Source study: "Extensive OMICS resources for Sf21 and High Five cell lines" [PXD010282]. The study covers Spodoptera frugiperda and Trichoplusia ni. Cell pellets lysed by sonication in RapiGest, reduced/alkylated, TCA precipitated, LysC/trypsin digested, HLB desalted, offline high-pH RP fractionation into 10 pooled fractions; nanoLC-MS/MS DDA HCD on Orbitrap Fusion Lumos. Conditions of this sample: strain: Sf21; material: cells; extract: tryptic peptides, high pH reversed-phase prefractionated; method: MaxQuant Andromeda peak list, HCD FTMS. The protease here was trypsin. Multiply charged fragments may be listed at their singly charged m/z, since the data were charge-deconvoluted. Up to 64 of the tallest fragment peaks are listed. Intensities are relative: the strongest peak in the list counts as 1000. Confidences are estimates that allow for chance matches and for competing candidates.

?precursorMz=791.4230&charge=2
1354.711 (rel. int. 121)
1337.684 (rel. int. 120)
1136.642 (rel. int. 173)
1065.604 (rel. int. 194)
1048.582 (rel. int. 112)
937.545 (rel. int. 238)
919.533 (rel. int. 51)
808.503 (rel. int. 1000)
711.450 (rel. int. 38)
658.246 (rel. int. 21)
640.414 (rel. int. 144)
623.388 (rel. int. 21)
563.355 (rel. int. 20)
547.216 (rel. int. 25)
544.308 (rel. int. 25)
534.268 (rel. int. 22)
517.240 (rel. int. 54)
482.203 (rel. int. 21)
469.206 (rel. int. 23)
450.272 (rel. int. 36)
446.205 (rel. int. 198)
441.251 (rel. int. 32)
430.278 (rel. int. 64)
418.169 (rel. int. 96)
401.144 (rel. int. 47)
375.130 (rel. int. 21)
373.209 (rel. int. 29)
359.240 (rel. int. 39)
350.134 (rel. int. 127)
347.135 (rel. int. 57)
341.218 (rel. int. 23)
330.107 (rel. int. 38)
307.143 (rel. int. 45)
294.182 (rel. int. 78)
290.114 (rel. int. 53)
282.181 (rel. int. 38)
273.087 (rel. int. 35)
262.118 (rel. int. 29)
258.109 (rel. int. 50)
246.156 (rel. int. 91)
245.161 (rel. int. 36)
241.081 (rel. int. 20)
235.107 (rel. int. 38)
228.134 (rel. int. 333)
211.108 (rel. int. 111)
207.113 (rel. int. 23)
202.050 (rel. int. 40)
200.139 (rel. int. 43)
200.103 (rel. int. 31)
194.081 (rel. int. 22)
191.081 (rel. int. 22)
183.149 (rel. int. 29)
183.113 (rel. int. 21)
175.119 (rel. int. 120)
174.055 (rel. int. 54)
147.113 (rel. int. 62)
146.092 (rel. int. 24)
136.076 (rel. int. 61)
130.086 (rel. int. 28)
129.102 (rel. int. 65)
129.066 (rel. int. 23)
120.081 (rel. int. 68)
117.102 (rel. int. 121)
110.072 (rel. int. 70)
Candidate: VQW[Dioxidation]AQEPAPIAIAR
Certainty: 90%
Modifications: dioxidation on W3; Calculated mass: 1580.8311 Da; Error: +0.2 ppm; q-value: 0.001; Measured neutral mass: 1580.831 Da
Interpreted peaks: 175.119 -> y1, 246.156 -> y2, 359.240 -> y3, 430.278 -> y4, 640.414 -> y6, 711.450 -> y7, 808.503 -> y8, 937.545 -> y9, 1065.604 -> y10, 1136.642 -> y11, 1354.711 -> y12, 228.134 -> b2, 446.205 -> b3, 517.240 -> b4, 623.388 -> y6-NH3, 919.533 -> y9-H2O, 1048.582 -> y10-NH3, 1337.684 -> y12-NH3, 211.108 -> b2-NH3, 200.139 -> a2, 200.103 -> int. AQ, 258.109 -> int. QE, 262.118 -> int. W[Dioxidation]A-CO, 282.181 -> int. API, 290.114 -> int. W[Dioxidation]A, 347.135 -> int. QW[Dioxidation], 418.169 -> int. QW[Dioxidation]A, 450.272 -> int. PAPIA, 547.216 -> int. W[Dioxidation]AQE, 563.355 -> int. PAPIAI